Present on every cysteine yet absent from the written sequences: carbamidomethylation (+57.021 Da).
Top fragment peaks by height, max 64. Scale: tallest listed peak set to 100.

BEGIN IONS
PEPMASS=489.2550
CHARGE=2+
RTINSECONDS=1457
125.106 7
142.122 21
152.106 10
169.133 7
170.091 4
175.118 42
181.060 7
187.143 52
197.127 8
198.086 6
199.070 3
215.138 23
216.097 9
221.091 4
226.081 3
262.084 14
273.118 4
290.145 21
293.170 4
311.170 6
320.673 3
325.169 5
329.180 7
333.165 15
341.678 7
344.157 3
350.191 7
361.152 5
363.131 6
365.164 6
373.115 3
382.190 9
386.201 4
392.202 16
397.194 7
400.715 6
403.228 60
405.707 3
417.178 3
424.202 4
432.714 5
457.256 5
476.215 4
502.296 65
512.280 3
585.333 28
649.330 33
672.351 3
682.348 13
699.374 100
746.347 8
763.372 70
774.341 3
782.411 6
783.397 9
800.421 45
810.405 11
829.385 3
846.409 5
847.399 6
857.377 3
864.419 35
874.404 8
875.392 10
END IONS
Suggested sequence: LTNM[+15.9949]VIDR 0.65; else LTNM[+15.9949]VLDR 0.30
Mass alone cannot separate the I and L versions.
Peak annotations, taking the likeliest candidate:
y1+: 175.118
y2+: 290.145
y3+: 403.228
y4+: 502.296
y5+: 649.330
y5++: 325.169
y6+: 763.372
y6++: 382.190
y7+: 864.419
y7++: 432.714
b2+: 215.138
b3+: 329.180
b4+: 476.215
y2-NH3+: 273.118
y3-NH3+: 386.201
y5-CH4SO+: 585.333
y5-CH4SO++: 293.170
y6-CH4SO+: 699.374
y6-NH3+: 746.347
y6-CH4SO++: 350.191
y7-CH4SO+: 800.421
y7-H2O+: 846.409
y7-NH3+: 847.399
y7-CH4SO++: 400.715
y7-NH3++: 424.202
b2-H2O+: 197.127
b3-H2O+: 311.170
a2+: 187.143
parent-CH4SO++: 457.256
internal TN-H2O: 198.086
internal TN: 216.097
internal NM[+15.9949]: 262.084
internal NM[+15.9949]V: 361.152
internal TNM[+15.9949]: 363.131

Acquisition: The sample under study is from Flavobacterium johnsoniae UW101. Sample conditions: strain: UW101; material: soluble fraction; extract: SDS-PAGE gel bands, trypsin digest. enzyme=trypsin. Acquired on Orbitrap Fusion Lumos.